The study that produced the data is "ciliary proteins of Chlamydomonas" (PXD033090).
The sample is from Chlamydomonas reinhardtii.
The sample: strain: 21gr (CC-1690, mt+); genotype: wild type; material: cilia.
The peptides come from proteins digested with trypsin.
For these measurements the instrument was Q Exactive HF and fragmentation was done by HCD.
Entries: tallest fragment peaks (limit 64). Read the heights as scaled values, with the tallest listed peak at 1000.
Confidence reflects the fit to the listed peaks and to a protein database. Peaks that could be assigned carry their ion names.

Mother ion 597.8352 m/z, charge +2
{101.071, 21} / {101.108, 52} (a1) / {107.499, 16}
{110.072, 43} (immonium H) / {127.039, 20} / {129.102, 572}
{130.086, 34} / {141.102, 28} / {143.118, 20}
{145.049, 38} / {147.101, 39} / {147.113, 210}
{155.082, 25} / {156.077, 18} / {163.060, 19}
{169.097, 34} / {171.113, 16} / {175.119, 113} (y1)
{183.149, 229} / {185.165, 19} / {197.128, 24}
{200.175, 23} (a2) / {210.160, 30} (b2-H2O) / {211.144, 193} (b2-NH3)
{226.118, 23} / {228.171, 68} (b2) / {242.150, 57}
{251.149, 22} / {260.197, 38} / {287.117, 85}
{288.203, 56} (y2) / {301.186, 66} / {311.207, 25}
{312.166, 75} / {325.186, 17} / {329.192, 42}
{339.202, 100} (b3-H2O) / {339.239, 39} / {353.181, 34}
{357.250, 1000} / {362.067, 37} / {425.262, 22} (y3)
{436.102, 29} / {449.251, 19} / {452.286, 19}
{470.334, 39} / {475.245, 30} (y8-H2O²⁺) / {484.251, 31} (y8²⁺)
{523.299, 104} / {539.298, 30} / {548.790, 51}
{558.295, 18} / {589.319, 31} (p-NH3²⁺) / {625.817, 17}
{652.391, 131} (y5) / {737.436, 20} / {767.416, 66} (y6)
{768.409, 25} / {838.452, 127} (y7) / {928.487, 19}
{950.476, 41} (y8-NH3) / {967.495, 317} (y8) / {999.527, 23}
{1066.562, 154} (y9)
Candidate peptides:
#1 KVEADLNHLR - 99%
Modified residues: none
Calculated mass: 1193.6517 Da
Precursor mass error: +3.5 ppm
Share of listed intensity explained: 33%
Organism: Chlamydomonas reinhardtii